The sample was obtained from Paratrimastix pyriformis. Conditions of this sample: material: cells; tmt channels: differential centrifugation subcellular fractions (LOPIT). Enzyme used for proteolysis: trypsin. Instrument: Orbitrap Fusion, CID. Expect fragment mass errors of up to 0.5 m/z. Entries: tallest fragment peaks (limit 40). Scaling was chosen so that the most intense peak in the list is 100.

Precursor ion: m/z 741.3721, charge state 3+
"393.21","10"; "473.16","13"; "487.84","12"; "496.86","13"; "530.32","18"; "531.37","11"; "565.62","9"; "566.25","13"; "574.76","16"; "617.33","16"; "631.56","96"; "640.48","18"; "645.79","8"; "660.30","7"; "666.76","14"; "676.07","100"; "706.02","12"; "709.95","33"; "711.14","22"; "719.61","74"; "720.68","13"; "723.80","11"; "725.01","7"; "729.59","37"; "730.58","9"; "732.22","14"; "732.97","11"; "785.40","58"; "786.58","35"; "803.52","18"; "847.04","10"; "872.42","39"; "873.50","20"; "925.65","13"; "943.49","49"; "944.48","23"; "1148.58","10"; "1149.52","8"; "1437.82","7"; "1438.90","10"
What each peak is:
- y5, 473.16
- y6, 530.32
- y7, 617.33
- y9, 785.40
- y9^2, 393.21
- y10, 872.42
- y11, 943.49
- b8^2, 496.86
- b11^2, 640.48
- b12^2, 676.07
- b13, 1437.82
- b13^2, 719.61
- b15^2, 803.52
- b16^2, 847.04
- b10-H2O, 1148.58
- b11-H2O^2, 631.56
- y9+i, 786.58
- y10+i, 873.50
- y11+i, 944.48
Match: [TMT6plex]-AFQGSNTGSSIASPASGPSGGR
Confidence: very likely
Mods: a TMT 6/10/11-plex tag on the N-terminus
Precursor error: +0.8 ppm
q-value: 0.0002
Observed mass: 2221.094 Da